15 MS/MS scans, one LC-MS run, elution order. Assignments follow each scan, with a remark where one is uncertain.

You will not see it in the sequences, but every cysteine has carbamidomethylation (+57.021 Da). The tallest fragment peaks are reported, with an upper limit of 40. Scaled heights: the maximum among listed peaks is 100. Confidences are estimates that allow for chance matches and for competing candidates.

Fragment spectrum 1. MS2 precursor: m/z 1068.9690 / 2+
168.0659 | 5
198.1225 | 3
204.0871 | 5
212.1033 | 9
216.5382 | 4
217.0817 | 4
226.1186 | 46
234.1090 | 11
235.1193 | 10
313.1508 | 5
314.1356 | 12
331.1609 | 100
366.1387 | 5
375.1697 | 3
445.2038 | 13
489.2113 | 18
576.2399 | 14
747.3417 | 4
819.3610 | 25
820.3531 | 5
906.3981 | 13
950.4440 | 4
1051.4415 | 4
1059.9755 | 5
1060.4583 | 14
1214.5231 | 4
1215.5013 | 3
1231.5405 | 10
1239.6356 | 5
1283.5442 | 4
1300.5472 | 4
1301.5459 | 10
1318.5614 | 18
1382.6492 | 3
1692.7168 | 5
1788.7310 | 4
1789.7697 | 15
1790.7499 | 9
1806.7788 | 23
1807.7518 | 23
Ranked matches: {"FNKNNEGTYYSPNYNPQS": 0.90}
Peak labels:
168.0659 | 5 (?)
198.1225 | 3 (int PQ-CO)
204.0871 | 5 (?)
212.1033 | 9 (int PN)
216.5382 | 4 (?)
217.0817 | 4 (y2-NH3)
226.1186 | 46 (int PQ)
234.1090 | 11 (y2)
235.1193 | 10 (?)
313.1508 | 5 (y3-H2O)
314.1356 | 12 (y3-NH3)
331.1609 | 100 (y3)
366.1387 | 5 (?)
375.1697 | 3 (?)
445.2038 | 13 (y4)
489.2113 | 18 (int PNYN)
576.2399 | 14 (?)
747.3417 | 4 (b6)
819.3610 | 25 (y7)
820.3531 | 5 (?)
906.3981 | 13 (y8)
950.4440 | 4 (?)
1051.4415 | 4 (b9-NH3)
1059.9755 | 5 (parent-H2O++)
1060.4583 | 14 (parent-NH3++)
1214.5231 | 4 (b10-NH3)
1215.5013 | 3 (y10-NH3)
1231.5405 | 10 (b10)
1239.6356 | 5 (?)
1283.5442 | 4 (?)
1300.5472 | 4 (b11-H2O)
1301.5459 | 10 (b11-NH3)
1318.5614 | 18 (b11)
1382.6492 | 3 (?)
1692.7168 | 5 (b14)
1788.7310 | 4 (b15-H2O)
1789.7697 | 15 (b15-NH3)
1790.7499 | 9 (?)
1806.7788 | 23 (b15)
1807.7518 | 23 (?)

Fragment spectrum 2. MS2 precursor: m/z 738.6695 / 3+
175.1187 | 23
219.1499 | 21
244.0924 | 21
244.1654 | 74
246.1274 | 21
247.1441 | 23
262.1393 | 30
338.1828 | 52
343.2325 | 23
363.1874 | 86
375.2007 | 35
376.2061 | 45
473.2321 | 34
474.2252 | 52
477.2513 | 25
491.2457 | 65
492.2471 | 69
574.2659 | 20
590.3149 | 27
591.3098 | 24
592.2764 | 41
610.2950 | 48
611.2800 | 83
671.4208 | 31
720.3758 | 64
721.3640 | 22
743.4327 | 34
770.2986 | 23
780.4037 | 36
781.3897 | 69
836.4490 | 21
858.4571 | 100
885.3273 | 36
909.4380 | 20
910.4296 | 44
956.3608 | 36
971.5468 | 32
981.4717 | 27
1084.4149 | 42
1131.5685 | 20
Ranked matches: {"DKLAACLEGNCAEGLGTN[+0.9840]YR selected as M+1": 0.80, "DKLAACLEGN[+0.9840]CAEGLGTN[+0.9840]YR": 0.05}
Peak labels for the leading candidate:
175.1187 | 23 (y1)
219.1499 | 21 (?)
244.0924 | 21 (?)
244.1654 | 74 (?)
246.1274 | 21 (?)
247.1441 | 23 (?)
262.1393 | 30 (?)
338.1828 | 52 (y2)
343.2325 | 23 (?)
363.1874 | 86 (?)
375.2007 | 35 (?)
376.2061 | 45 (?)
473.2321 | 34 (?)
474.2252 | 52 (?)
477.2513 | 25 (?)
491.2457 | 65 (?)
492.2471 | 69 (?)
574.2659 | 20 (?)
590.3149 | 27 (?)
591.3098 | 24 (?)
592.2764 | 41 (?)
610.2950 | 48 (?)
611.2800 | 83 (y5)
671.4208 | 31 (?)
720.3758 | 64 (?)
721.3640 | 22 (?)
743.4327 | 34 (?)
770.2986 | 23 (?)
780.4037 | 36 (?)
781.3897 | 69 (y7)
836.4490 | 21 (?)
858.4571 | 100 (?)
885.3273 | 36 (?)
909.4380 | 20 (?)
910.4296 | 44 (y8)
956.3608 | 36 (?)
971.5468 | 32 (?)
981.4717 | 27 (y9)
1084.4149 | 42 (?)
1131.5685 | 20 (?)

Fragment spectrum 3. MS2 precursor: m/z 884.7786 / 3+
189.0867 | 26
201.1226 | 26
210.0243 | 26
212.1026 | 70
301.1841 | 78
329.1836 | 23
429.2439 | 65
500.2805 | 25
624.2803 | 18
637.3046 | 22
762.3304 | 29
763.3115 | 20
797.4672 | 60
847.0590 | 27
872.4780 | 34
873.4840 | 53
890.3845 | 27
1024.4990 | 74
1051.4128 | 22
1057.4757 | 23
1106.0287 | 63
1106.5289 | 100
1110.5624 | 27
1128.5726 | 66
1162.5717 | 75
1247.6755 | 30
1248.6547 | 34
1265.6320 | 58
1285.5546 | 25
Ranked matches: {"ATGVLYDYVNKYHW[+15.9949]EHTGLTLR": 0.40}
Peak labels:
189.0867 | 26 (?)
201.1226 | 26 (?)
210.0243 | 26 (?)
212.1026 | 70 (b3-H2O)
301.1841 | 78 (a4)
329.1836 | 23 (b4)
429.2439 | 65 (?)
500.2805 | 25 (?)
624.2803 | 18 (?)
637.3046 | 22 (?)
762.3304 | 29 (?)
763.3115 | 20 (?)
797.4672 | 60 (y7)
847.0590 | 27 (?)
872.4780 | 34 (?)
873.4840 | 53 (?)
890.3845 | 27 (?)
1024.4990 | 74 (y16++)
1051.4128 | 22 (?)
1057.4757 | 23 (?)
1106.0287 | 63 (y17++)
1106.5289 | 100 (y17++ isotope)
1110.5624 | 27 (y9-H2O)
1128.5726 | 66 (y9)
1162.5717 | 75 (y18++)
1247.6755 | 30 (?)
1248.6547 | 34 (?)
1265.6320 | 58 (y10)
1285.5546 | 25 (?)

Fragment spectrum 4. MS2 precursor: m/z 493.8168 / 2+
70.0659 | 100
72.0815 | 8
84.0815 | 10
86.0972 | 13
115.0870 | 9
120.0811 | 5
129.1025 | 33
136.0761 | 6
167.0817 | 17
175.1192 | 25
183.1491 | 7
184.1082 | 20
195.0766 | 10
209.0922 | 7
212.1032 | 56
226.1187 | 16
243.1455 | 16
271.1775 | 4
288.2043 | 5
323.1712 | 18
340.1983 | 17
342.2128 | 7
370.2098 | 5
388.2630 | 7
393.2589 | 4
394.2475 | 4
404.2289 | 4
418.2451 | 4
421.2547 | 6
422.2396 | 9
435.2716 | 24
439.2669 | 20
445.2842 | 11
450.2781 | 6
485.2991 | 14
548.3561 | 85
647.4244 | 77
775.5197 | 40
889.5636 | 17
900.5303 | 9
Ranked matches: {"PNKVIFIR": 0.90}
Peak labels:
70.0659 | 100 (immonium P)
72.0815 | 8 (immonium V)
84.0815 | 10 (immonium K-NH3)
86.0972 | 13 (immonium L/I)
115.0870 | 9 (?)
120.0811 | 5 (immonium F)
129.1025 | 33 (?)
136.0761 | 6 (?)
167.0817 | 17 (?)
175.1192 | 25 (y1)
183.1491 | 7 (?)
184.1082 | 20 (a2)
195.0766 | 10 (b2-NH3)
209.0922 | 7 (?)
212.1032 | 56 (b2)
226.1187 | 16 (?)
243.1455 | 16 (int NK)
271.1775 | 4 (y2-NH3)
288.2043 | 5 (y2)
323.1712 | 18 (b3-NH3)
340.1983 | 17 (b3)
342.2128 | 7 (int NKV)
370.2098 | 5 (?)
388.2630 | 7 (y6++)
393.2589 | 4 (?)
394.2475 | 4 (?)
404.2289 | 4 (?)
418.2451 | 4 (y3-NH3)
421.2547 | 6 (b4-H2O)
422.2396 | 9 (b4-NH3)
435.2716 | 24 (y3)
439.2669 | 20 (b4)
445.2842 | 11 (y7++)
450.2781 | 6 (?)
485.2991 | 14 (parent-NH3++)
548.3561 | 85 (y4)
647.4244 | 77 (y5)
775.5197 | 40 (y6)
889.5636 | 17 (y7)
900.5303 | 9 (?)

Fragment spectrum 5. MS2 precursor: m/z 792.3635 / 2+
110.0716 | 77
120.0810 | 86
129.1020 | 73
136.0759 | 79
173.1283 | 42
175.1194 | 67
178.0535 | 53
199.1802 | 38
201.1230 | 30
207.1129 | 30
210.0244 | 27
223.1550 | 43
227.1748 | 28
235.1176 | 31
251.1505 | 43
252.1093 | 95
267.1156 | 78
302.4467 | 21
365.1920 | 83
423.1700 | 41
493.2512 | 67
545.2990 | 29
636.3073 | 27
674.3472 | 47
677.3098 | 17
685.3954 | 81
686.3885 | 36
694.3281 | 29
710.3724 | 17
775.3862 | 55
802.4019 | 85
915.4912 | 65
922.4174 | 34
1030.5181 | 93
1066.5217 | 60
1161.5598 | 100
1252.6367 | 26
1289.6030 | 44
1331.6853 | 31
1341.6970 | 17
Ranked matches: {"MYQMDIQQ[+0.9840]ELQR": 0.85, "MYQMDIQQELQ[+0.9840]R": 0.10}
Peak labels for the leading candidate:
110.0716 | 77 (?)
120.0810 | 86 (?)
129.1020 | 73 (?)
136.0759 | 79 (immonium Y)
173.1283 | 42 (?)
175.1194 | 67 (y1)
178.0535 | 53 (?)
199.1802 | 38 (?)
201.1230 | 30 (?)
207.1129 | 30 (?)
210.0244 | 27 (?)
223.1550 | 43 (?)
227.1748 | 28 (?)
235.1176 | 31 (?)
251.1505 | 43 (?)
252.1093 | 95 (?)
267.1156 | 78 (a2)
302.4467 | 21 (?)
365.1920 | 83 (?)
423.1700 | 41 (b3)
493.2512 | 67 (?)
545.2990 | 29 (y4)
636.3073 | 27 (y10-H2O++)
674.3472 | 47 (y5)
677.3098 | 17 (?)
685.3954 | 81 (?)
686.3885 | 36 (?)
694.3281 | 29 (?)
710.3724 | 17 (?)
775.3862 | 55 (?)
802.4019 | 85 (y6)
915.4912 | 65 (y7)
922.4174 | 34 (?)
1030.5181 | 93 (y8)
1066.5217 | 60 (?)
1161.5598 | 100 (y9)
1252.6367 | 26 (?)
1289.6030 | 44 (y10)
1331.6853 | 31 (?)
1341.6970 | 17 (?)

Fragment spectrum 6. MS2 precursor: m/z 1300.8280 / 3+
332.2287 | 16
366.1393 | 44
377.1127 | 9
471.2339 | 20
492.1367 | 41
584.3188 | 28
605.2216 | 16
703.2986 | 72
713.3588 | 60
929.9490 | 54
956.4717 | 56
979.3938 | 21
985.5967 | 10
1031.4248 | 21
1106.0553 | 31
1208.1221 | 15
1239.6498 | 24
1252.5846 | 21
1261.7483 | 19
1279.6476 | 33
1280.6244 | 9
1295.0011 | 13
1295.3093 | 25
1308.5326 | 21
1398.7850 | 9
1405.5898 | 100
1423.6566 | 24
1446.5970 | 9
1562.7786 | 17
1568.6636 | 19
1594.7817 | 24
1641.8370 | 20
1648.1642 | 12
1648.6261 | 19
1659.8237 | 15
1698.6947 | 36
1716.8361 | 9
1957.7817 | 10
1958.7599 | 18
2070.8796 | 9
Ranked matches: {"SCEDIDECSENM[+15.9949]CAQ[+0.9840]LCVNYPGGYTCYCDGKK": 0.30, "SCEDIDECSENM[+15.9949]CAQLCVN[+0.9840]YPGGYTCYCDGKK": 0.25, "SCEDIDECSEN[+0.9840]M[+15.9949]CAQLCVNYPGGYTCYCDGKK": 0.25}
Peak labels for the leading candidate:
332.2287 | 16 (y3)
366.1393 | 44 (?)
377.1127 | 9 (b3)
471.2339 | 20 (?)
492.1367 | 41 (b4)
584.3188 | 28 (?)
605.2216 | 16 (b5)
703.2986 | 72 (y12++)
713.3588 | 60 (?)
929.9490 | 54 (?)
956.4717 | 56 (?)
979.3938 | 21 (?)
985.5967 | 10 (?)
1031.4248 | 21 (y8)
1106.0553 | 31 (?)
1208.1221 | 15 (?)
1239.6498 | 24 (?)
1252.5846 | 21 (?)
1261.7483 | 19 (?)
1279.6476 | 33 (?)
1280.6244 | 9 (?)
1295.0011 | 13 (?)
1295.3093 | 25 (?)
1308.5326 | 21 (y11)
1398.7850 | 9 (?)
1405.5898 | 100 (y12)
1423.6566 | 24 (?)
1446.5970 | 9 (?)
1562.7786 | 17 (?)
1568.6636 | 19 (y13)
1594.7817 | 24 (?)
1641.8370 | 20 (?)
1648.1642 | 12 (?)
1648.6261 | 19 (y27++)
1659.8237 | 15 (?)
1698.6947 | 36 (?)
1716.8361 | 9 (?)
1957.7817 | 10 (?)
1958.7599 | 18 (?)
2070.8796 | 9 (?)

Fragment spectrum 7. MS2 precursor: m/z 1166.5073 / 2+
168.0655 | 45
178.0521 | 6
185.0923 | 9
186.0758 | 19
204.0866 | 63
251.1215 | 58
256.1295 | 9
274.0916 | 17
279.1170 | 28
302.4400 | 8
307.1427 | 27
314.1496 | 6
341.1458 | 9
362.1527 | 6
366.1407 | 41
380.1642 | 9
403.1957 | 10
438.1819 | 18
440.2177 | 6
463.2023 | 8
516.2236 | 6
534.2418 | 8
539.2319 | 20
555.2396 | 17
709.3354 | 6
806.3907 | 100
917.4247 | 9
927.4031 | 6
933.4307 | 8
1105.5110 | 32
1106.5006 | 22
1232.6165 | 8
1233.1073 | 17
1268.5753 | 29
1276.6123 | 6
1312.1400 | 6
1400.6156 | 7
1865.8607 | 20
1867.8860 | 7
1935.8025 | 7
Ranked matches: {"KMHSMNGFMYGNQPGLTMCK": 0.90}
Peak labels:
168.0655 | 45 (?)
178.0521 | 6 (?)
185.0923 | 9 (?)
186.0758 | 19 (?)
204.0866 | 63 (?)
251.1215 | 58 (?)
256.1295 | 9 (?)
274.0916 | 17 (?)
279.1170 | 28 (?)
302.4400 | 8 (?)
307.1427 | 27 (y2)
314.1496 | 6 (?)
341.1458 | 9 (?)
362.1527 | 6 (?)
366.1407 | 41 (?)
380.1642 | 9 (?)
403.1957 | 10 (?)
438.1819 | 18 (y3)
440.2177 | 6 (?)
463.2023 | 8 (?)
516.2236 | 6 (?)
534.2418 | 8 (?)
539.2319 | 20 (y4)
555.2396 | 17 (?)
709.3354 | 6 (y6)
806.3907 | 100 (y7)
917.4247 | 9 (y8-NH3)
927.4031 | 6 (?)
933.4307 | 8 (?)
1105.5110 | 32 (y10)
1106.5006 | 22 (?)
1232.6165 | 8 (?)
1233.1073 | 17 (?)
1268.5753 | 29 (y11)
1276.6123 | 6 (?)
1312.1400 | 6 (?)
1400.6156 | 7 (?)
1865.8607 | 20 (?)
1867.8860 | 7 (?)
1935.8025 | 7 (y17)

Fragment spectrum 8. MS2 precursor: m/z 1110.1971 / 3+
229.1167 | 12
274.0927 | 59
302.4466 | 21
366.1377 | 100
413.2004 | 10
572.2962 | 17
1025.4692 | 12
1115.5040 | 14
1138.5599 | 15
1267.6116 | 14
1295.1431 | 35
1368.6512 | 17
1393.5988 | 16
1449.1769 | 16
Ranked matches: {"DITTCFGGSLGIQYEDKINVGGGLSGDHCKK selected as M+2": 0.45, "DITTCFGGSLGIQYEDKIN[+0.9840]VGGGLSGDHCKK selected as M+1": 0.10}
Peak labels for the leading candidate:
229.1167 | 12 (b2)
274.0927 | 59 (?)
302.4466 | 21 (?)
366.1377 | 100 (?)
413.2004 | 10 (b4-H2O)
572.2962 | 17 (y4)
1025.4692 | 12 (?)
1115.5040 | 14 (y11)
1138.5599 | 15 (?)
1267.6116 | 14 (?)
1295.1431 | 35 (y25++)
1368.6512 | 17 (y26++)
1393.5988 | 16 (?)
1449.1769 | 16 (?)

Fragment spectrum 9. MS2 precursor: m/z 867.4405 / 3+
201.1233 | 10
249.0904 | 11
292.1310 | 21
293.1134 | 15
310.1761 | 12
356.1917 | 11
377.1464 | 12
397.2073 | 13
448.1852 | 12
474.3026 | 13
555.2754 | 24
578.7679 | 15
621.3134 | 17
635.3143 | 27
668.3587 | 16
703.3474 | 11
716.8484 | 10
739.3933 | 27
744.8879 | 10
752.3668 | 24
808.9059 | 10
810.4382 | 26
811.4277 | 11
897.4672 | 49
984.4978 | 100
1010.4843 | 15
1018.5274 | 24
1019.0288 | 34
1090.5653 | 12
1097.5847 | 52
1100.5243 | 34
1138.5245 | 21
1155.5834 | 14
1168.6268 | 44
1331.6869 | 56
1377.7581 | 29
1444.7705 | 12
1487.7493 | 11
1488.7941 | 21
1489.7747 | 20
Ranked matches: {"GAYQ[+0.9840]NNEIKHIYAISSAALSASYK": 0.75, "GAYQNN[+0.9840]EIKHIYAISSAALSASYK": 0.10, "GAYQN[+0.9840]NEIKHIYAISSAALSASYK": 0.05}
Peak labels for the leading candidate:
201.1233 | 10 (int IS)
249.0904 | 11 (?)
292.1310 | 21 (b3)
293.1134 | 15 (int YQ[+0.9840])
310.1761 | 12 (y2)
356.1917 | 11 (?)
377.1464 | 12 (?)
397.2073 | 13 (y3)
448.1852 | 12 (?)
474.3026 | 13 (?)
555.2754 | 24 (y5)
578.7679 | 15 (b10++)
621.3134 | 17 (?)
635.3143 | 27 (b11++)
668.3587 | 16 (y6)
703.3474 | 11 (?)
716.8484 | 10 (b12++)
739.3933 | 27 (y7)
744.8879 | 10 (?)
752.3668 | 24 (b13++)
808.9059 | 10 (b14++)
810.4382 | 26 (y8)
811.4277 | 11 (?)
897.4672 | 49 (y9)
984.4978 | 100 (y10)
1010.4843 | 15 (?)
1018.5274 | 24 (?)
1019.0288 | 34 (?)
1090.5653 | 12 (y20++)
1097.5847 | 52 (y11)
1100.5243 | 34 (?)
1138.5245 | 21 (b10-H2O)
1155.5834 | 14 (?)
1168.6268 | 44 (y12)
1331.6869 | 56 (y13)
1377.7581 | 29 (?)
1444.7705 | 12 (y14)
1487.7493 | 11 (?)
1488.7941 | 21 (?)
1489.7747 | 20 (?)

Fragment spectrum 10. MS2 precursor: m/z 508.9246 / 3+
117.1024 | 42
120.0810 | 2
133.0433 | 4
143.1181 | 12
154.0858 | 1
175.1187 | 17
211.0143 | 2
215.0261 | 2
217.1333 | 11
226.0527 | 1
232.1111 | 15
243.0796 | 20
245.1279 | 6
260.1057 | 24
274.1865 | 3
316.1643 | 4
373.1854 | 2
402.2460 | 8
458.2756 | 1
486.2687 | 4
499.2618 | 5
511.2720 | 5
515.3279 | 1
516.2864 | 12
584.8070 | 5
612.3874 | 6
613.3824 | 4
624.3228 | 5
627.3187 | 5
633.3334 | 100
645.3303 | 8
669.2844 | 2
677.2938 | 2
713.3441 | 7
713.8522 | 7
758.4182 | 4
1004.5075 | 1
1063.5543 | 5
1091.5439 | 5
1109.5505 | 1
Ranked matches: no peptide assigned

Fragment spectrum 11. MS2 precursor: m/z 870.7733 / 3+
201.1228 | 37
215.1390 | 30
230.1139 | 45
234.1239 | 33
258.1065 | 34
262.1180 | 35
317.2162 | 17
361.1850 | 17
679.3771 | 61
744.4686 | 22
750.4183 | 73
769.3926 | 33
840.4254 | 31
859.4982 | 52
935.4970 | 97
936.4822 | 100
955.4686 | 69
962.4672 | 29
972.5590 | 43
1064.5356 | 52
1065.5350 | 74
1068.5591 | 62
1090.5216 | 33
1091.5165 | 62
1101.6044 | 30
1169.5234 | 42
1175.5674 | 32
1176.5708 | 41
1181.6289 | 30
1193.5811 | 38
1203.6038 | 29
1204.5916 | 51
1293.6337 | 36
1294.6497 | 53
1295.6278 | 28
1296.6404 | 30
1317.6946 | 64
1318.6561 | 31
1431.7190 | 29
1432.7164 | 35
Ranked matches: {"DKAQNLYQ[+0.9840]ELLTQEGQASFQGLK": 0.30, "DKAQ[+0.9840]NLYQELLTQEGQASFQGLK": 0.15, "DKAQN[+0.9840]LYQELLTQEGQASFQGLK": 0.15, "DKAQNLYQELLTQEGQ[+0.9840]ASFQGLK": 0.10}
Peak labels for the leading candidate:
201.1228 | 37 (?)
215.1390 | 30 (?)
230.1139 | 45 (?)
234.1239 | 33 (?)
258.1065 | 34 (?)
262.1180 | 35 (?)
317.2162 | 17 (y3)
361.1850 | 17 (?)
679.3771 | 61 (y6)
744.4686 | 22 (?)
750.4183 | 73 (y7)
769.3926 | 33 (?)
840.4254 | 31 (?)
859.4982 | 52 (?)
935.4970 | 97 (y9)
936.4822 | 100 (?)
955.4686 | 69 (?)
962.4672 | 29 (b8)
972.5590 | 43 (?)
1064.5356 | 52 (y10)
1065.5350 | 74 (?)
1068.5591 | 62 (?)
1090.5216 | 33 (?)
1091.5165 | 62 (b9)
1101.6044 | 30 (?)
1169.5234 | 42 (?)
1175.5674 | 32 (y11-NH3)
1176.5708 | 41 (y11-NH3 isotope)
1181.6289 | 30 (?)
1193.5811 | 38 (?)
1203.6038 | 29 (?)
1204.5916 | 51 (b10)
1293.6337 | 36 (y12)
1294.6497 | 53 (?)
1295.6278 | 28 (?)
1296.6404 | 30 (?)
1317.6946 | 64 (b11)
1318.6561 | 31 (?)
1431.7190 | 29 (?)
1432.7164 | 35 (?)

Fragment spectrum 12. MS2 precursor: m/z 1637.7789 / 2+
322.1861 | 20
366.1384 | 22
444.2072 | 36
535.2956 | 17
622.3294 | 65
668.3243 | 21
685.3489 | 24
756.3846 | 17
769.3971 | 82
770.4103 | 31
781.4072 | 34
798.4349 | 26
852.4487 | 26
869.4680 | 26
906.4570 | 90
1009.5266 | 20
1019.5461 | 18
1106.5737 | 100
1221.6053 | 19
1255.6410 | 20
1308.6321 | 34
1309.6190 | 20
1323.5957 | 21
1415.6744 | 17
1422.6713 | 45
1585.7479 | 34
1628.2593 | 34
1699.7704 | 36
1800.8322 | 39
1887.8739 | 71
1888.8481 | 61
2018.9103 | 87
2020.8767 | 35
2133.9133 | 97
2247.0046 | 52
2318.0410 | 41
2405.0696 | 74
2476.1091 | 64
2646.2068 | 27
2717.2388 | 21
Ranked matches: {"LNTDIAGLASAIDMSTNYNSDSLHFSNVFR selected as M+1": 0.99}
Peak labels:
322.1861 | 20 (y2)
366.1384 | 22 (?)
444.2072 | 36 (b4)
535.2956 | 17 (y4)
622.3294 | 65 (y5)
668.3243 | 21 (b7-NH3)
685.3489 | 24 (b7)
756.3846 | 17 (?)
769.3971 | 82 (y6)
770.4103 | 31 (?)
781.4072 | 34 (b8-NH3)
798.4349 | 26 (b8)
852.4487 | 26 (b9-NH3)
869.4680 | 26 (b9)
906.4570 | 90 (y7)
1009.5266 | 20 (b11-H2O)
1019.5461 | 18 (y8)
1106.5737 | 100 (y9)
1221.6053 | 19 (y10)
1255.6410 | 20 (b13)
1308.6321 | 34 (y11)
1309.6190 | 20 (?)
1323.5957 | 21 (y24++)
1415.6744 | 17 (y26++)
1422.6713 | 45 (y12)
1585.7479 | 34 (y13)
1628.2593 | 34 (parent-H2O++)
1699.7704 | 36 (y14)
1800.8322 | 39 (y15)
1887.8739 | 71 (y16)
1888.8481 | 61 (?)
2018.9103 | 87 (y17)
2020.8767 | 35 (?)
2133.9133 | 97 (y18)
2247.0046 | 52 (y19)
2318.0410 | 41 (y20)
2405.0696 | 74 (y21)
2476.1091 | 64 (y22)
2646.2068 | 27 (y24)
2717.2388 | 21 (y25)

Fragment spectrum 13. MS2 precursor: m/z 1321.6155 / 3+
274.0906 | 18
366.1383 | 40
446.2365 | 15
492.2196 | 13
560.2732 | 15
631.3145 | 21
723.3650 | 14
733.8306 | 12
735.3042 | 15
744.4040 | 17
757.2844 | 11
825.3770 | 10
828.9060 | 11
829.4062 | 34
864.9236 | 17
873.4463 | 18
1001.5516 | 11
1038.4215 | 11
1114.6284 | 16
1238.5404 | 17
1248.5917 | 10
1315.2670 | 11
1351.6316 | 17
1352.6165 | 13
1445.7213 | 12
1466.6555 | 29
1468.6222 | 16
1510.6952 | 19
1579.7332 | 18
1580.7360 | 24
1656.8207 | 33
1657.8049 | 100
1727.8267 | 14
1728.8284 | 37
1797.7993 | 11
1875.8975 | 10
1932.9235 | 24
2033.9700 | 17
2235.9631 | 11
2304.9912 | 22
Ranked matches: {"YRGDQDATMSILDISMMTGFAPDTDDLKQ[+0.9840]LANGVDR selected as M+1": 0.90}
Peak labels:
274.0906 | 18 (?)
366.1383 | 40 (?)
446.2365 | 15 (y4)
492.2196 | 13 (b4)
560.2732 | 15 (y5)
631.3145 | 21 (y6)
723.3650 | 14 (y13++)
733.8306 | 12 (b13++)
735.3042 | 15 (b6)
744.4040 | 17 (y7)
757.2844 | 11 (?)
825.3770 | 10 (b15-NH3++)
828.9060 | 11 (?)
829.4062 | 34 (y15++)
864.9236 | 17 (y16++)
873.4463 | 18 (y8)
1001.5516 | 11 (y9)
1038.4215 | 11 (b9)
1114.6284 | 16 (y10)
1238.5404 | 17 (b11)
1248.5917 | 10 (y23++)
1315.2670 | 11 (parent-H2O+++)
1351.6316 | 17 (b12)
1352.6165 | 13 (?)
1445.7213 | 12 (y13)
1466.6555 | 29 (b13)
1468.6222 | 16 (?)
1510.6952 | 19 (?)
1579.7332 | 18 (b14)
1580.7360 | 24 (b14 isotope)
1656.8207 | 33 (?)
1657.8049 | 100 (y15)
1727.8267 | 14 (?)
1728.8284 | 37 (y16)
1797.7993 | 11 (b16)
1875.8975 | 10 (y17)
1932.9235 | 24 (y18)
2033.9700 | 17 (y19)
2235.9631 | 11 (?)
2304.9912 | 22 (b21)

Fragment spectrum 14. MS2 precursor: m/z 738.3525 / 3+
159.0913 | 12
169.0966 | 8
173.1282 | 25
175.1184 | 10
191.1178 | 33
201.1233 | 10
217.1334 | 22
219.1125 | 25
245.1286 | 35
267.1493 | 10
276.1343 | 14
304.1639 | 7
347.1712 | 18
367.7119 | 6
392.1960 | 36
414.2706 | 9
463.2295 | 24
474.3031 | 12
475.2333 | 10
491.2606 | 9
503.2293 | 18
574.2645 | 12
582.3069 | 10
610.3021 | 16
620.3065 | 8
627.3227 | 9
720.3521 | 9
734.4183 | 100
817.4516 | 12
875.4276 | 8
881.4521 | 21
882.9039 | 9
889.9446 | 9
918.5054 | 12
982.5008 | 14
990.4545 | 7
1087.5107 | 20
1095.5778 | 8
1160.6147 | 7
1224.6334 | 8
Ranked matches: {"GVFFSVNSWTPDSMSFIYK selected as M+1": 0.60}
Peak labels:
159.0913 | 12 (immonium W)
169.0966 | 8 (?)
173.1282 | 25 (?)
175.1184 | 10 (?)
191.1178 | 33 (?)
201.1233 | 10 (?)
217.1334 | 22 (?)
219.1125 | 25 (?)
245.1286 | 35 (?)
267.1493 | 10 (?)
276.1343 | 14 (?)
304.1639 | 7 (b3)
347.1712 | 18 (?)
367.7119 | 6 (?)
392.1960 | 36 (?)
414.2706 | 9 (?)
463.2295 | 24 (?)
474.3031 | 12 (?)
475.2333 | 10 (?)
491.2606 | 9 (?)
503.2293 | 18 (?)
574.2645 | 12 (?)
582.3069 | 10 (?)
610.3021 | 16 (?)
620.3065 | 8 (?)
627.3227 | 9 (?)
720.3521 | 9 (?)
734.4183 | 100 (?)
817.4516 | 12 (?)
875.4276 | 8 (y7)
881.4521 | 21 (?)
882.9039 | 9 (?)
889.9446 | 9 (?)
918.5054 | 12 (?)
982.5008 | 14 (?)
990.4545 | 7 (y8)
1087.5107 | 20 (y9)
1095.5778 | 8 (?)
1160.6147 | 7 (?)
1224.6334 | 8 (?)

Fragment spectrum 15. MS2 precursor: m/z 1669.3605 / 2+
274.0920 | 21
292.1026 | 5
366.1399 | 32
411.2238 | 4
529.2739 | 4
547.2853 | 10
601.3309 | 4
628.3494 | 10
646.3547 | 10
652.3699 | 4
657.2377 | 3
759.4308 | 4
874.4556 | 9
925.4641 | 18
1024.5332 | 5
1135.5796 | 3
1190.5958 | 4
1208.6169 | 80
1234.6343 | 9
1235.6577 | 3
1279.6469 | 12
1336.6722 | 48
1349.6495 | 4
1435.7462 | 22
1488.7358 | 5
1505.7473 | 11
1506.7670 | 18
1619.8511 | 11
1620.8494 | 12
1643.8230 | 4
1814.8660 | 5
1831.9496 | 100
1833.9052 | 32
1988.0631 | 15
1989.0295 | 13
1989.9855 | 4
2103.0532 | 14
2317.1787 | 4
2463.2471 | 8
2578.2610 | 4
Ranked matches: {"FGSALAVLDFNVDGVPDLAVGAPSVGSEQLTYK selected as M+1": 0.99}
Peak labels:
274.0920 | 21 (?)
292.1026 | 5 (?)
366.1399 | 32 (?)
411.2238 | 4 (y3)
529.2739 | 4 (b6-H2O)
547.2853 | 10 (b6)
601.3309 | 4 (?)
628.3494 | 10 (b7-H2O)
646.3547 | 10 (b7)
652.3699 | 4 (y5)
657.2377 | 3 (?)
759.4308 | 4 (b8)
874.4556 | 9 (b9)
925.4641 | 18 (y8)
1024.5332 | 5 (y9)
1135.5796 | 3 (b11)
1190.5958 | 4 (y11-H2O)
1208.6169 | 80 (y11)
1234.6343 | 9 (b12)
1235.6577 | 3 (?)
1279.6469 | 12 (y12)
1336.6722 | 48 (y13)
1349.6495 | 4 (b13)
1435.7462 | 22 (y14)
1488.7358 | 5 (b15-NH3)
1505.7473 | 11 (b15)
1506.7670 | 18 (y15)
1619.8511 | 11 (y16)
1620.8494 | 12 (y16 isotope)
1643.8230 | 4 (?)
1814.8660 | 5 (?)
1831.9496 | 100 (y18)
1833.9052 | 32 (?)
1988.0631 | 15 (y20)
1989.0295 | 13 (?)
1989.9855 | 4 (?)
2103.0532 | 14 (y21)
2317.1787 | 4 (?)
2463.2471 | 8 (y24)
2578.2610 | 4 (y25)

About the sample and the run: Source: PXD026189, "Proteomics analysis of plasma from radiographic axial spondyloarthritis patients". Sample organism: Homo sapiens. The protease here was trypsin. Measured on Q Exactive HF.